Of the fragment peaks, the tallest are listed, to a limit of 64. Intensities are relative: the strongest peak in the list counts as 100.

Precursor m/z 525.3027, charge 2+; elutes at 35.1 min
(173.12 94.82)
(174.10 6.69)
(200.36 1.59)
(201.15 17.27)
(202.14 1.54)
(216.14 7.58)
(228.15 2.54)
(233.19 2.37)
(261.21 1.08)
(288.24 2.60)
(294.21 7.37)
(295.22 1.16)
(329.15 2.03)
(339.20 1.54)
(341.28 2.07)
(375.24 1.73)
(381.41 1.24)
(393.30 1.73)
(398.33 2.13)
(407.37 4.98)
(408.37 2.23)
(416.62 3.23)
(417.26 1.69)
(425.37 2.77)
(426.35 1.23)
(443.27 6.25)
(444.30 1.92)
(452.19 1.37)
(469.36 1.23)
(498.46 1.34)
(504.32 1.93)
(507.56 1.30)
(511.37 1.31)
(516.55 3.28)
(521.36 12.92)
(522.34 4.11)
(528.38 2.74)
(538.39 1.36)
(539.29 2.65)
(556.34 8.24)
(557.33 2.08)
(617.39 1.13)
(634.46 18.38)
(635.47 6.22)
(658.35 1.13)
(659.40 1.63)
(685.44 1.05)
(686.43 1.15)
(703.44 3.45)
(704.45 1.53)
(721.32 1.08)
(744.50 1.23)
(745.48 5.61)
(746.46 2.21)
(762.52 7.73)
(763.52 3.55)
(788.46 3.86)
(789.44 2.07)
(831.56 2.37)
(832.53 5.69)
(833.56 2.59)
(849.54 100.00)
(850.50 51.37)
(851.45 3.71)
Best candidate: SISQINLFK
ID confidence: confident, 99%
Close rivals: nothing close
PTMs: none
Formula: C48H80N12O14
Precursor mass error: -0.8 ppm
Bonds covered: 6 of 8
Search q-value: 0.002
Measured neutral mass: 1048.591 Da
Fragment annotation: 173.12 is a2 | 201.15 is b2 | 288.24 is b3 | 294.21 is y2 | 398.33 is b4-H2O | 407.37 is y3 | 425.37 is y7^2 | 521.36 is y4 | 522.34 is y4 M+1 | 634.46 is y5 | 635.47 is y5 M+1 | 745.48 is y6-NH3 | 746.46 is y6-NH3 M+1 | 762.52 is y6 | 763.52 is y6 M+1 | 831.56 is y7-H2O | 832.53 is y7-NH3 | 833.56 is y7-NH3 M+1 | 849.54 is y7 | 850.50 is y7 M+1

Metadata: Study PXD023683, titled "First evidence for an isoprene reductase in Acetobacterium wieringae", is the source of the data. The sample: organism: enrichment culture (Acetobacterium wieringae and Comamonas sp.); material: cells; medium: H2/bicarbonate minimal medium; treatment: no isoprene; time: 10 days. Peptides were produced with trypsin as the protease. The measurements used Orbitrap Fusion Lumos as the mass spectrometer and HCD for fragmentation. Fragment masses are of low resolution, good to about 0.5 m/z.